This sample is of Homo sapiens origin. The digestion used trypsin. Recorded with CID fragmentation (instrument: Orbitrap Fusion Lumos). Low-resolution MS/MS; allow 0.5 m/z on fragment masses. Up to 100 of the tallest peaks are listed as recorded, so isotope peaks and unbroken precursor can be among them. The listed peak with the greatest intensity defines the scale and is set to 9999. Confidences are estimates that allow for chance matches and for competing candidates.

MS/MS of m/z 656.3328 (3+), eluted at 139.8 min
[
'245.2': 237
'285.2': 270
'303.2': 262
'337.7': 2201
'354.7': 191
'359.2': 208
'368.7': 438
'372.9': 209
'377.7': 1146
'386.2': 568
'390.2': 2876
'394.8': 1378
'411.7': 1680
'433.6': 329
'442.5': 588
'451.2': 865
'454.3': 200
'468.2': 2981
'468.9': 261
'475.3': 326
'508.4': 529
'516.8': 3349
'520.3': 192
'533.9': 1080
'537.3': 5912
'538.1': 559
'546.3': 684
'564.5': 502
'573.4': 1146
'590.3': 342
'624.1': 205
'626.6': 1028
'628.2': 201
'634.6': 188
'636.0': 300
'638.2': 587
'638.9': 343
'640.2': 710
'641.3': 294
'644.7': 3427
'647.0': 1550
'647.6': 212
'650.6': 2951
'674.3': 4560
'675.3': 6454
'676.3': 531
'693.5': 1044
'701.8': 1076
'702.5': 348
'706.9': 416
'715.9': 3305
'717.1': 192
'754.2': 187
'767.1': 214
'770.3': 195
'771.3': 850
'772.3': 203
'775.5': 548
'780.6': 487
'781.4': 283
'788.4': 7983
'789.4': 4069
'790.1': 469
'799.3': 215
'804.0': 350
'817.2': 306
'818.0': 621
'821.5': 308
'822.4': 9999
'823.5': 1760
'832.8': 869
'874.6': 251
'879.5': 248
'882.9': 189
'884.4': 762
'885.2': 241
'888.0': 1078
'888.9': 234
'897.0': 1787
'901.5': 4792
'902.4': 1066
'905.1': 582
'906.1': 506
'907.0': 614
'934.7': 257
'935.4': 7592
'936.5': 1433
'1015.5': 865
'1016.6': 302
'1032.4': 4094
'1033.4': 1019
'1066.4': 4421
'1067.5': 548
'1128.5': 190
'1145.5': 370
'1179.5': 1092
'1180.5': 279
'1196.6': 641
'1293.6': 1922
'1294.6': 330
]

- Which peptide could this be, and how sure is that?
  - [TMT6plex]-MNAEFIMLNHFSQR	very high

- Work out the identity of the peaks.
  285.2: y2-H2O, 303.2: y2, 337.7: y5^2+, 390.2: y3, 394.8: y6^2+, 411.7: b5^2+, 451.2: y7^2+, 468.2: b6^2+, 475.3: b2, 516.8: y8^2+, 533.9: b7^2+, 537.3: y4, 538.1: y4 isotope, 546.3: b3, 573.4: y9^2+, 590.3: b8^2+, 647.0: y10^2+, 650.6: precursor-H2O^3+, 674.3: y5, 675.3: b4, 676.3: b4 isotope, 715.9: b10^2+, 771.3: y6-NH3, 772.3: y6-NH3 isotope, 788.4: y6, 804.0: y13^2+, 822.4: b5, 823.5: b5 isotope, 832.8: b12^2+, 884.4: y7-NH3, 888.0: b13-H2O^2+, 897.0: b13^2+, 901.5: y7, 902.4: y7 isotope, 935.4: b6, 936.5: b6 isotope, 1015.5: y8-NH3, 1016.6: y8-NH3 isotope, 1032.4: y8, 1033.4: y8 isotope, 1066.4: b7, 1067.5: b7 isotope, 1145.5: y9, 1179.5: b8, 1180.5: b8 isotope, 1293.6: b9, 1294.6: b9 isotope

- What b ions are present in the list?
  b2, b3, b4, b5, b6, b7, b8, b9, b10, b12 and b13.

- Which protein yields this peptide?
  Zinc phosphodiesterase ELAC protein 2 (ELAC2, Q9BQ52), residues 715 to 728.

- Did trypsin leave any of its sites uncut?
  Missed cleavages: none.

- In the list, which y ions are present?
  y2, y3, y4, y5, y6, y7, y8, y9, y10 and y13.